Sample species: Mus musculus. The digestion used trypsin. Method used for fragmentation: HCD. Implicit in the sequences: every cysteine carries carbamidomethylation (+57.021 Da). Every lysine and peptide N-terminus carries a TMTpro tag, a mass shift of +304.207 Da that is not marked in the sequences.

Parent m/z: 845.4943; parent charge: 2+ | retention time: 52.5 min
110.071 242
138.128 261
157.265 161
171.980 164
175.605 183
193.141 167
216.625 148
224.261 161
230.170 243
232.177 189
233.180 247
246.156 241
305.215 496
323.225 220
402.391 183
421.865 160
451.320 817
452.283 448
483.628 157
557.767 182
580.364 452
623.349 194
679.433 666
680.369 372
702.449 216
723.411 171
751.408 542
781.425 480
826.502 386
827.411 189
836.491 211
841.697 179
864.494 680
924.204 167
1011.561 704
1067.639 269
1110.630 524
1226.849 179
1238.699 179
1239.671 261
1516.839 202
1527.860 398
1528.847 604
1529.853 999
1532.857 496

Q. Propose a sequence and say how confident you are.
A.
1. FGNGALFVEK: 0.99

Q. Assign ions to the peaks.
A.
y1 451.320
y2 580.364
y3 679.433
y4 826.502
y7 1067.639
y9 1238.699
b1 452.283
b3 623.349
b4 680.369
b5 751.408
b6 864.494
b7 1011.561
b8 1110.630
b9 1239.671
a5 723.411
prec-18^2+ 836.491
intact tag 305.215

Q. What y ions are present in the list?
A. y1, y2, y3, y4, y7 and y9.